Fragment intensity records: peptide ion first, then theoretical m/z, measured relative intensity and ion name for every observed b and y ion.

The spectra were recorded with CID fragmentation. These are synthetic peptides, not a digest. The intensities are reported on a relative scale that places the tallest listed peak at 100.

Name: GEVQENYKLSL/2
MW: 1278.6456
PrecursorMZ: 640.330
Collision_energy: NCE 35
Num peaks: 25
187.071 1 b2
219.134 7 y2
286.140 3 b3
312.192 1 y5 2+
332.218 3 y3
369.213 1 y6 2+
414.198 2 b4
433.735 1 y7 2+
460.313 8 y4
531.267 4 b9 2+
543.241 5 b5
547.298 18 y9 2+
574.783 44 b10 2+
611.819 100 y10 2+
623.376 14 y5
657.284 2 b6
737.419 7 y6
820.347 4 b7
866.462 7 y7
948.442 5 b8
994.520 4 y8
1061.526 15 b9
1093.589 1 y9
1148.558 2 b10
1222.631 1 y10

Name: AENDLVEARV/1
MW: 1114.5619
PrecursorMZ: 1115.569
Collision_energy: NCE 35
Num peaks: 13
345.224 14 y3
430.157 1 b4
474.267 1 y4
543.241 3 b5
573.336 2 y5
642.309 4 b6
686.420 100 y6
771.352 2 b7
801.446 5 y7
842.389 2 b8
915.489 58 y8
998.490 26 b9
1044.532 2 y9

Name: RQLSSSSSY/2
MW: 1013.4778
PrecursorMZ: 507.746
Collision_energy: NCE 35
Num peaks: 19
182.081 52 y1
243.145 1 b4 2+
269.113 42 y2
285.167 5 b2
330.177 1 b6 2+
356.145 16 y3
373.693 1 b7 2+
398.251 22 b3
417.209 14 b8 2+
443.177 8 y4
485.283 22 b4
530.209 11 y5
572.315 15 b5
617.241 16 y6
659.347 25 b6
730.325 4 y7
746.379 57 b7
833.411 100 b8
858.384 1 y8

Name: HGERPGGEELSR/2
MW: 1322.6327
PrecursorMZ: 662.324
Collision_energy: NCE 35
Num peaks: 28
195.088 4 b2
262.151 6 y2
317.656 1 b6 2+
324.130 6 b3
345.674 1 y6 2+
346.167 1 b7 2+
375.235 32 y3
410.688 1 b8 2+
422.712 1 y8 2+
475.210 14 b9 2+
480.231 37 b4
500.762 52 y9 2+
504.278 37 y4
531.752 22 b10 2+
565.283 8 y10 2+
575.268 13 b11 2+
593.794 11 y11 2+
633.320 5 y5
634.306 6 b6
690.342 3 y6
691.327 6 b7
747.363 4 y7
820.370 34 b8
844.416 100 y8
949.412 41 b9
1000.517 5 y9
1062.496 11 b10
1149.528 10 b11

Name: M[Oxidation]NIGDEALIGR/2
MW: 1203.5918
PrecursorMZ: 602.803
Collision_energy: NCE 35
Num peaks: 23
175.119 1 y1
232.140 26 y2
262.086 19 b2
265.176 1 y5 2+
345.224 23 y3
375.170 52 b3
387.211 1 y7 2+
432.191 3 b4
458.309 13 y4
472.264 2 y9 2+
529.285 13 y10 2+
529.346 13 y5
547.218 7 b5
658.388 14 y6
676.261 3 b6
747.298 3 b7
773.415 10 y7
830.437 100 y8
860.382 6 b8
943.521 19 y9
973.466 13 b9
1030.487 2 b10
1057.564 1 y10

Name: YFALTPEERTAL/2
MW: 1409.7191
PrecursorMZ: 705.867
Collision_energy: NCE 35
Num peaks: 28
203.139 1 y2
304.187 1 y3
311.139 12 b2
359.690 1 y6 2+
382.176 20 b3
408.217 2 y7 2+
458.740 1 y8 2+
460.288 3 y4
495.260 8 b4
515.282 1 y9 2+
554.277 1 b9 2+
589.330 4 y5
596.308 22 b5
604.801 4 b10 2+
624.335 1 y11 2+
640.320 27 b11 2+
693.361 1 b6
718.373 2 y6
815.426 100 y7
822.403 1 b7
916.473 49 y8
951.446 1 b8
1029.557 11 y9
1100.595 15 y10
1107.547 1 b9
1208.595 2 b10
1247.663 1 y11
1279.632 1 b11

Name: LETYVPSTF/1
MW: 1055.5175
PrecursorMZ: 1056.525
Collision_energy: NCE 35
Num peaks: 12
344.182 1 b3
354.166 1 y3
451.219 100 y4
507.245 2 b4
550.287 9 y5
606.313 32 b5
703.366 3 b6
713.350 4 y6
790.398 3 b7
814.398 3 y7
891.446 28 b8
943.441 1 y8

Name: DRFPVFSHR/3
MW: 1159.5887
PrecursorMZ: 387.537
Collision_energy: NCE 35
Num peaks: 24
156.593 3 y2 2+
175.119 6 y1
200.109 7 y3 2+
210.106 1 b3 2+
258.632 33 b4 2+
272.135 2 b2
273.643 37 y4 2+
308.166 6 b5 2+
312.178 14 y2
323.177 1 y5 2+
371.703 3 y6 2+
381.700 30 b6 2+
399.210 61 y3
419.204 73 b3
425.216 4 b7 2+
445.238 1 y7 2+
493.746 2 b8 2+
516.257 3 b4
546.278 100 y4
615.325 56 b5
645.347 2 y5
742.399 1 y6
762.393 4 b6
849.425 1 b7

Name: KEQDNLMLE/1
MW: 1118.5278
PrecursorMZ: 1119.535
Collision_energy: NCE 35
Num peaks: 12
386.203 1 b3
392.185 1 y3
501.230 18 b4
505.269 1 y4
615.273 5 b5
619.312 1 y5
728.357 20 b6
734.339 1 y6
859.398 43 b7
862.398 4 y7
972.482 100 b8
991.440 3 y8

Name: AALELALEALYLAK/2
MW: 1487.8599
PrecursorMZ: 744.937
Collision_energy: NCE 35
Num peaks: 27
218.150 3 y2
256.166 2 b3
331.234 15 y3
385.208 5 b4
404.234 1 y7 2+
494.297 100 y4
496.295 1 y9 2+
498.292 9 b5
569.329 21 b6
607.381 23 y5
617.358 2 y11 2+
673.900 8 y12 2+
678.419 32 y6
682.413 24 b7
709.419 2 y13 2+
807.461 35 y7
811.456 20 b8
882.493 37 b9
920.545 35 y8
991.582 31 y9
995.577 73 b10
1104.666 12 y10
1158.641 21 b11
1233.709 4 y11
1271.725 14 b12
1342.762 15 b13
1346.793 1 y12

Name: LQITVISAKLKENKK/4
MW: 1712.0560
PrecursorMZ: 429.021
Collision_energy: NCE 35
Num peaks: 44
130.422 1 y3 3+
138.108 1 y2 2+
147.113 1 y1
173.436 1 y4 3+
195.129 1 y3 2+
216.134 1 y5 3+
242.150 13 b2
259.650 1 y4 2+
275.208 1 y2
296.527 1 y7 3+
320.206 1 y8 3+
323.698 1 y5 2+
349.217 2 y9 3+
355.234 2 b3
380.240 1 y6 2+
386.912 5 y10 3+
389.251 1 y3
399.264 1 b11 3+
442.278 1 b12 3+
444.287 1 y7 2+
453.617 11 y12 3+
456.282 1 b4
477.803 1 b9 2+
479.806 3 y8 2+
480.292 1 b13 3+
491.312 100 y13 3+
518.293 1 y4
522.991 17 b14 3+
523.322 17 y9 2+
534.345 8 b10 2+
555.350 3 b5
579.864 10 y10 2+
598.392 1 b11 2+
629.398 9 y11 2+
646.388 1 y5
668.434 1 b6
679.922 4 y12 2+
736.464 1 y13 2+
759.472 1 y6
826.503 1 b8
887.567 1 y7
954.598 1 b9
958.604 1 y8
1067.682 1 b10

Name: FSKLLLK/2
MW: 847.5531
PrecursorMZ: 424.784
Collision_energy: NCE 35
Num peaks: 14
147.113 29 y1
235.108 22 b2
260.197 18 y2
295.189 1 b5 2+
307.734 15 y5 2+
351.250 29 y6 2+
363.203 7 b3
373.281 17 y3
476.287 13 b4
486.365 48 y4
589.371 31 b5
614.460 96 y5
701.492 70 y6
702.455 100 b6